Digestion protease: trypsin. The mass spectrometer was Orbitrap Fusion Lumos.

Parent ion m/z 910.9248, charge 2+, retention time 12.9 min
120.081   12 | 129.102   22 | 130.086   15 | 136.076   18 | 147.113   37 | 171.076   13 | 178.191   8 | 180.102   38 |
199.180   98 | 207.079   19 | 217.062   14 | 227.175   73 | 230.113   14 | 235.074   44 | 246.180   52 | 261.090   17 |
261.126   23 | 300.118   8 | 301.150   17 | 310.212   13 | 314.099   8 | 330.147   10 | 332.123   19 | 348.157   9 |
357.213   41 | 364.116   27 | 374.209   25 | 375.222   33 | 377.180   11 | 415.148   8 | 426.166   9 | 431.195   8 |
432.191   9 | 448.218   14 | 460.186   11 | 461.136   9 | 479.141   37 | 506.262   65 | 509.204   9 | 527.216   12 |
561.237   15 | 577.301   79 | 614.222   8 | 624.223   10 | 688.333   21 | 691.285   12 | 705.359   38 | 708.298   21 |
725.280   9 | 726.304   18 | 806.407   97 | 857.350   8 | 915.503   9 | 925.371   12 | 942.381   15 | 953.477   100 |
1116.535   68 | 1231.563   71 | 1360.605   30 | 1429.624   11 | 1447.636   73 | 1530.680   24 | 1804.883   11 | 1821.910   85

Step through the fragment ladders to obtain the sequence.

The 2+ precursor at m/z 910.9248 corresponds to a neutral mass of 1819.835 Da.

The y ladder begins at 19.018 (water plus a proton) and is read from the C-terminus:
y1 147.113: +128.095 = K
y2 246.180: +99.067 = V
y3 375.222: +129.042 = E
y4 506.262: +131.040 = M
y5 577.301: +71.039 = A
y6 705.359: +128.058 = Q
y7 806.407: +101.048 = T
y8 953.477: +147.070 = F
y9 1116.535: +163.058 = Y
y10 1231.563: +115.028 = D
y11 1360.605: +129.042 = E
y12 1447.636: +87.031 = S
From the final y ion to the whole peptide (MH+): 373.21 = a gap (residues unknown)

b-ion ladder, read starting at the N-terminus, from a single proton (1.007):
b2 227.175: +226.168 = perhaps L/I + L/I
b3 374.209: +147.034 = M(+15.99)

What the steps support is (226.168 Da)M(ox)SEDYFTQAMEVK; they leave the rest open.

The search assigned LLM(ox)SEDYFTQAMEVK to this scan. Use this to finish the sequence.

LL accounts for the 226.168 gap (calc. 226.168).
Its calculated mass is 1819.837 Da, and the precursor gives 1819.835.

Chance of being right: 99%
Explained peaks: 147.113 = y1, 246.180 = y2, 375.222 = y3, 506.262 = y4, 577.301 = y5, 705.359 = y6, 806.407 = y7, 953.477 = y8, 1116.535 = y9, 1231.563 = y10, 1360.605 = y11, 1447.636 = y12, 227.175 = b2, 374.209 = b3, 129.102 = y1-H2O, 130.086 = y1-NH3, 357.213 = y3-H2O, 688.333 = y6-NH3, 1530.680 = y13-CH4SO, 310.212 = b3-CH4SO, 199.180 = a2, 207.079 = internal-M(ox)S-CO, 217.062 = internal-M(ox)S-H2O, 230.113 = internal-TQ, 235.074 = internal-M(ox)S, 261.090 = internal-ME, 261.126 = internal-LM(ox), 301.150 = internal-TQA, 330.147 = internal-LM(ox)S-H2O, 348.157 = internal-LM(ox)S, 364.116 = internal-M(ox)SE, 377.180 = internal-FTQ, 426.166 = internal-DYF, 431.195 = internal-AMEV, 432.191 = internal-TQAM, 448.218 = internal-FTQA, 460.186 = internal-QAME, 479.141 = internal-M(ox)SED, 527.216 = internal-DYFT, 120.081 = imm F, 136.076 = imm Y